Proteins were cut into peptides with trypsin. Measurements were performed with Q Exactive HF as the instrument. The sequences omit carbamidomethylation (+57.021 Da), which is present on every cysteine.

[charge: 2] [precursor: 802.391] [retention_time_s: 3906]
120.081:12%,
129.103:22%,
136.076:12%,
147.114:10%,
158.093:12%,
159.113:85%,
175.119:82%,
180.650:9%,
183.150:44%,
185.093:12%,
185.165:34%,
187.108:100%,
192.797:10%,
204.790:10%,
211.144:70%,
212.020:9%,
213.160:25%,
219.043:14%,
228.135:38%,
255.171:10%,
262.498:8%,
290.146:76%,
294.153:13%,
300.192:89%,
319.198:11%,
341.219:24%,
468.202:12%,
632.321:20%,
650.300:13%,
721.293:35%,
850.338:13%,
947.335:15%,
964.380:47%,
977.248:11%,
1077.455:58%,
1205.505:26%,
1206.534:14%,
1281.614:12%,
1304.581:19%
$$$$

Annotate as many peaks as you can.
mz,ion
158.093,y1-NH3
159.113,a2
175.119,y1
185.165,internal-VI-CO
187.108,b2
213.160,internal-VI
228.135,internal-VQ
290.146,y2
300.192,b3
341.219,internal-IVQ
721.293,y6
850.338,y7
964.380,y8
1077.455,y9
1205.505,y10
1304.581,y11

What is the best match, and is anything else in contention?
#1 SVIVQINEGQMDDR [confident, 99%]

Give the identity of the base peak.
m/z: 187.108 | Ion: b2 | Description: the first 2 residues (SV), charge 1+

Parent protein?
Ribosomal RNA small subunit methyltransferase E (PMI0341, B4EUS3, Proteus mirabilis), residues 61 to 74.